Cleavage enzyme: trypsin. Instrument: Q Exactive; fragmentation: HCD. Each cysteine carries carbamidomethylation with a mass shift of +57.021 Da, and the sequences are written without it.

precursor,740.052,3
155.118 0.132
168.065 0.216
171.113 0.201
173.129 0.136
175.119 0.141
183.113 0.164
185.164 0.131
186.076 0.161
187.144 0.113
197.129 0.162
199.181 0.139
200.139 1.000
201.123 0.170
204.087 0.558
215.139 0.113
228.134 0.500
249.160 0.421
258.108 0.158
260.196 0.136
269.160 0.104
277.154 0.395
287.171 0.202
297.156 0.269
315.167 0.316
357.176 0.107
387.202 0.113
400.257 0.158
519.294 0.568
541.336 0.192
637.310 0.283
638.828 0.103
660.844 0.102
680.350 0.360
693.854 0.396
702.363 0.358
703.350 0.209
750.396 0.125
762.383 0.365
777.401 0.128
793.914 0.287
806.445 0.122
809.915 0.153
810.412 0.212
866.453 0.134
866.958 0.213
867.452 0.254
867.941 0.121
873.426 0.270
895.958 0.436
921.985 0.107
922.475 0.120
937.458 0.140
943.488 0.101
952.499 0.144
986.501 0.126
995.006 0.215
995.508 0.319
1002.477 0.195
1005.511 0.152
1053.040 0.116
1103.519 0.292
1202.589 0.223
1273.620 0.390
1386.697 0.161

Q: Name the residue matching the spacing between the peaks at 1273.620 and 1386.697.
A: The gap amounts to 113.077; the matching residue is leucine or isoleucine (L/I) at residue mass 113.084.

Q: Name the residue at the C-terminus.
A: Lysine (K).

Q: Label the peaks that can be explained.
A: [(171.113, "b2"), (200.139, "a3"), (201.123, "y2-NH3"), (228.134, "b3"), (287.171, "a4"), (297.156, "b4-H2O"), (315.167, "b4"), (519.294, "y5"), (637.310, "y13++"), (693.854, "y14++"), (702.363, "y22+++"), (750.396, "y15++"), (793.914, "y16++"), (806.445, "y8"), (867.452, "y17++"), (895.958, "y18++"), (952.499, "y19++"), (1053.040, "y22++"), (1273.620, "y13"), (1386.697, "y14")]

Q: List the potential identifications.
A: LGGSLGFSIIGGTDHSSIPFGAK
How sure: 99%